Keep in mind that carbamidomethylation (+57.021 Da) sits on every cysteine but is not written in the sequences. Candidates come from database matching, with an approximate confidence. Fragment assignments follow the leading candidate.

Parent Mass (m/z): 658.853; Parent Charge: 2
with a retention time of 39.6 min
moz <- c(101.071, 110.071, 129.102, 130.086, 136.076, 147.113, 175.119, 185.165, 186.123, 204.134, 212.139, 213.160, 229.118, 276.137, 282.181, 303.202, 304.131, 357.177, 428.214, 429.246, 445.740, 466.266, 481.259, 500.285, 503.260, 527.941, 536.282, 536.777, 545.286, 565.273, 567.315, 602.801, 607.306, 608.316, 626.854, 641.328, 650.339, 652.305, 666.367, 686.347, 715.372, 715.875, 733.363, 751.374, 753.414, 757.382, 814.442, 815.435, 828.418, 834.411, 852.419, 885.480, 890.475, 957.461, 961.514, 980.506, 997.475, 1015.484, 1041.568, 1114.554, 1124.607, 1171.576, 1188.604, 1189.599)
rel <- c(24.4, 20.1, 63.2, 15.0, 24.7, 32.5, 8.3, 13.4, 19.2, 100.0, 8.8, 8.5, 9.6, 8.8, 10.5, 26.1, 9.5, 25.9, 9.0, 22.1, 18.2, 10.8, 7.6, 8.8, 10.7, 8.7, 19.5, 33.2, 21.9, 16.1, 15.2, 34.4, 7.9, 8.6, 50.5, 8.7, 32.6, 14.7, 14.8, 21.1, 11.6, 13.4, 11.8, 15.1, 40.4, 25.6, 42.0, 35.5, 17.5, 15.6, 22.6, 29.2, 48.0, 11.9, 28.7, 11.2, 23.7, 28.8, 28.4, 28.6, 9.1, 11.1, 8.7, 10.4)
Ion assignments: 175.119 = y1 | 212.139 = b2-64 | 276.137 = b2 | 503.260 = b5 | 626.854 = p-64^2+ | 650.339 = p-17^2+ | 814.442 = b8 | 885.480 = y9 | 1041.568 = y11 | 1124.607 = y12-64 | 1171.576 = y12-17 | 1188.604 = y12 | 1189.599 = y12 isotope
Possible identities: {"KM(ox)GVAPTISGPSR": "strong, 90%"}
Explained intensity: 19%
Bonds covered: 6 of 12
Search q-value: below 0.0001
Stretches of unproven order: G3-V4, P6-I8, S9-S12
Probable co-eluting peptide: VDM(ox)EAAGEAPANK, charge 2, m/z 659.80; its peaks: 147.113 = y1 | 429.246 = y4 | 500.285 = y5 | 686.347 = y7 | 757.382 = y8 | 828.418 = y9 | 957.461 = y10

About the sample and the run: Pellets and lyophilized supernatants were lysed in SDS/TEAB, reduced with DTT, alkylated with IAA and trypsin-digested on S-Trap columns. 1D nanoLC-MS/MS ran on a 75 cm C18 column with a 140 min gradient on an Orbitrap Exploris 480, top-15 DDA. Proteolytic enzyme: trypsin. These are HCD spectra acquired on Orbitrap Exploris 480.